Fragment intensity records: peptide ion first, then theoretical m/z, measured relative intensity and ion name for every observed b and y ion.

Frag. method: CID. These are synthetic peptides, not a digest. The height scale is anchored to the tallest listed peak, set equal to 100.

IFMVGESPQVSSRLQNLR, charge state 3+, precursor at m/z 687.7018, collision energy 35
261.160 (Intensität 15) b2
392.200 (Intensität 15) b3
491.269 (Intensität 11) b4
548.290 (Intensität 2) b5
600.844 (Intensität 14) y10 2+
649.370 (Intensität 10) y11 2+
677.333 (Intensität 3) b6
757.408 (Intensität 14) y13 2+
785.918 (Intensität 100) y14 2+
835.453 (Intensität 50) y15 2+
900.973 (Intensität 78) y16 2+
974.507 (Intensität 5) y17 2+

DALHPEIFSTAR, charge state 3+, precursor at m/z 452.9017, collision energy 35
175.119 (Intensität 7) y1
187.071 (Intensität 16) b2
217.622 (Intensität 4) y4 2+
219.111 (Intensität 2) b4 2+
246.156 (Intensität 4) y2
291.156 (Intensität 22) y5 2+
300.155 (Intensität 1) b3
332.158 (Intensität 3) b6 2+
347.204 (Intensität 15) y3
388.701 (Intensität 22) b7 2+
434.236 (Intensität 72) y4
437.214 (Intensität 7) b4
460.745 (Intensität 5) y8 2+
462.235 (Intensität 23) b8 2+
505.751 (Intensität 13) b9 2+
529.275 (Intensität 8) y9 2+
534.267 (Intensität 10) b5
556.275 (Intensität 3) b10 2+
581.304 (Intensität 17) y5
585.817 (Intensität 100) y10 2+
621.336 (Intensität 2) y11 2+
663.310 (Intensität 8) b6
694.388 (Intensität 2) y6
776.394 (Intensität 22) b7
920.484 (Intensität 4) y8
923.462 (Intensität 3) b8

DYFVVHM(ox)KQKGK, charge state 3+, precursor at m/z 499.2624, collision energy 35
279.098 (Intensität 8) b2
368.213 (Intensität 2) y6 2+
381.184 (Intensität 1) b6 2+
426.166 (Intensität 4) b3
436.742 (Intensität 3) y7 2+
454.702 (Intensität 3) b7 2+
486.276 (Intensität 6) y8 2+
525.234 (Intensität 1) b4
535.811 (Intensität 14) y9 2+
609.345 (Intensität 100) y10 2+
675.337 (Intensität 2) b11 2+

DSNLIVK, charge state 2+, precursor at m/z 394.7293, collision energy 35
147.113 (Intensität 56) y1
203.066 (Intensität 37) b2
246.181 (Intensität 54) y2
293.700 (Intensität 1) y5 2+
317.109 (Intensität 8) b3
337.216 (Intensität 11) y6 2+
359.265 (Intensität 41) y3
430.193 (Intensität 22) b4
472.349 (Intensität 29) y4
543.277 (Intensität 29) b5
586.392 (Intensität 100) y5
642.346 (Intensität 49) b6
673.424 (Intensität 4) y6

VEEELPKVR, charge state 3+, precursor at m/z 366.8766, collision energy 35
201.645 (Intensität 2) y3 2+
229.118 (Intensität 19) b2
250.171 (Intensität 3) y4 2+
306.713 (Intensität 6) y5 2+
358.161 (Intensität 2) b3
435.756 (Intensität 100) y7 2+
487.203 (Intensität 1) b4
499.335 (Intensität 4) y4
500.277 (Intensität 99) y8 2+

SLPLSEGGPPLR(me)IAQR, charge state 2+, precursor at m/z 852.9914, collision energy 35
298.176 (Intensität 9) b3
303.178 (Intensität 2) y2
374.215 (Intensität 10) y3
411.260 (Intensität 2) b4
482.806 (Intensität 15) y8 2+
487.299 (Intensität 20) y4
498.292 (Intensität 2) b5
511.317 (Intensität 10) y9 2+
539.828 (Intensität 100) y10 2+
604.349 (Intensität 9) y11 2+
609.846 (Intensität 14) b12 2+
627.335 (Intensität 4) b6
647.865 (Intensität 7) y12 2+
657.415 (Intensität 8) y5
666.388 (Intensität 7) b13 2+
684.356 (Intensität 4) b7
701.906 (Intensität 4) b14 2+
704.407 (Intensität 7) y13 2+
741.378 (Intensität 3) b8
752.933 (Intensität 43) y14 2+
765.936 (Intensität 3) b15 2+
770.500 (Intensität 4) y6
809.475 (Intensität 13) y15 2+
838.430 (Intensität 19) b9
867.552 (Intensität 2) y7
935.483 (Intensität 4) b10
964.605 (Intensität 6) y8
1021.627 (Intensität 4) y9
1048.567 (Intensität 8) b11
1078.648 (Intensität 6) y10
1207.691 (Intensität 4) y11
1218.684 (Intensität 9) b12
1294.723 (Intensität 7) y12
1331.768 (Intensität 6) b13
1402.805 (Intensität 6) b14
1504.859 (Intensität 1) y14
1530.864 (Intensität 29) b15

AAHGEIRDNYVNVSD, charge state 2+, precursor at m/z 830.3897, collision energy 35
280.140 (Intensität 2) b3
425.712 (Intensität 1) b8 2+
434.188 (Intensität 3) y4
466.204 (Intensität 4) b5
482.733 (Intensität 3) b9 2+
533.257 (Intensität 3) y5
541.249 (Intensität 2) y9 2+
564.265 (Intensität 8) b10 2+
579.289 (Intensität 2) b6
597.791 (Intensität 1) y10 2+
613.799 (Intensität 9) b11 2+
662.312 (Intensität 7) y11 2+
670.821 (Intensität 83) b12 2+
696.320 (Intensität 5) y6
720.355 (Intensität 100) b13 2+
735.390 (Intensität 4) b7
759.353 (Intensität 30) y13 2+
763.871 (Intensität 35) b14 2+
794.871 (Intensität 12) y14 2+
810.363 (Intensität 3) y7
850.417 (Intensität 5) b8
964.460 (Intensität 2) b9
1081.491 (Intensität 3) y9
1127.523 (Intensität 7) b10
1194.575 (Intensität 3) y10
1226.591 (Intensität 19) b11
1323.618 (Intensität 2) y11
1340.634 (Intensität 2) b12
1380.639 (Intensität 7) y12

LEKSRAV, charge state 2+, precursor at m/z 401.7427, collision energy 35
216.632 (Intensität 4) y4 2+
243.134 (Intensität 28) b2
280.679 (Intensität 42) y5 2+
307.685 (Intensität 3) b5 2+
343.203 (Intensität 8) b6 2+
345.224 (Intensität 18) y3
371.229 (Intensität 2) b3
432.257 (Intensität 49) y4
458.261 (Intensität 1) b4
560.352 (Intensität 100) y5
614.362 (Intensität 1) b5
689.394 (Intensität 10) y6